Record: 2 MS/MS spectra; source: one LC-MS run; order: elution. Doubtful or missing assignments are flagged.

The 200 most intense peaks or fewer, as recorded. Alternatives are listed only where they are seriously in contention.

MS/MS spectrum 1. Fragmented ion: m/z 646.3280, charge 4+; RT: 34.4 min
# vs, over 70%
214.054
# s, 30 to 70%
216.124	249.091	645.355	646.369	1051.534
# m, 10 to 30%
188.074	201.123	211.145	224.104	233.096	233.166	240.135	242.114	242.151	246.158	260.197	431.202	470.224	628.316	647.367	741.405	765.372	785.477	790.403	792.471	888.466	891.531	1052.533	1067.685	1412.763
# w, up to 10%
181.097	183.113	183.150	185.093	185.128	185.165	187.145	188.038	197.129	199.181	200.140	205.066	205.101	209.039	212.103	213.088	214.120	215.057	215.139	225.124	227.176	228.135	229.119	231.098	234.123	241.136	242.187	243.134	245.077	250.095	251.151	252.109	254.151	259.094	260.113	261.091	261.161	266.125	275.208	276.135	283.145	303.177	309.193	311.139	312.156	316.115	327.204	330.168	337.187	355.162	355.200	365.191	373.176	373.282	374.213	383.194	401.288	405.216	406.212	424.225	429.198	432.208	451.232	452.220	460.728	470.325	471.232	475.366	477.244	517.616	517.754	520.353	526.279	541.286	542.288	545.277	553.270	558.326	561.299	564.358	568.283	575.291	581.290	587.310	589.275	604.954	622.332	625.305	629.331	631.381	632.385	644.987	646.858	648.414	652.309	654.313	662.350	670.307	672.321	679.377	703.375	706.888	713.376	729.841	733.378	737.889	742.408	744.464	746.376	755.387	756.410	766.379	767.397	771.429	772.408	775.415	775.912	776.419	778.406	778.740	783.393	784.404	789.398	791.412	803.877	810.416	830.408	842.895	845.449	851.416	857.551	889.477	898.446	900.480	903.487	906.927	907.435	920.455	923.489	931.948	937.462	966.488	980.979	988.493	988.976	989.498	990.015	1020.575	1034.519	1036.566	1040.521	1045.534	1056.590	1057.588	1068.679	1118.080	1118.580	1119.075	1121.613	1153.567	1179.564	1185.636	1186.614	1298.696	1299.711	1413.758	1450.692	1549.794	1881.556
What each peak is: no assignments
First choice: no confident match

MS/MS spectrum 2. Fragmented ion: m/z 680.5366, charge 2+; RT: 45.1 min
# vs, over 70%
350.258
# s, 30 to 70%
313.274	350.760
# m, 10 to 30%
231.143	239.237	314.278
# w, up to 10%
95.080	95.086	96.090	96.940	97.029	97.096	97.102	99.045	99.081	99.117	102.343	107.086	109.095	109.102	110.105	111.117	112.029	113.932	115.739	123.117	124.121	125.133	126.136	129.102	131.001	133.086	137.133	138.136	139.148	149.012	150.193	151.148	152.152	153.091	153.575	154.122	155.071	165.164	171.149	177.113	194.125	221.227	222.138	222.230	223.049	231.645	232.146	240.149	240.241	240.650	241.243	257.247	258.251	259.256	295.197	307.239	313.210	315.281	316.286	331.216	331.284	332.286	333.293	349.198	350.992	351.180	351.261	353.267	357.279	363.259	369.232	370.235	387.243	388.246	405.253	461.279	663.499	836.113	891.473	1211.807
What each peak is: no assignments
First choice: no peptide assigned

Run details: Material from Nitrospira moscoviensis was analysed. Experimental condition: strain: M-1; genome: NZ_CP011801.1; material: cells; medium: NOB mineral salts medium with nitrite; setting: membrane bioreactor, steady state; extract: membrane protein fraction (DDM solubilised). Proteins were proteolysed with trypsin. These spectra were measured on Q Exactive.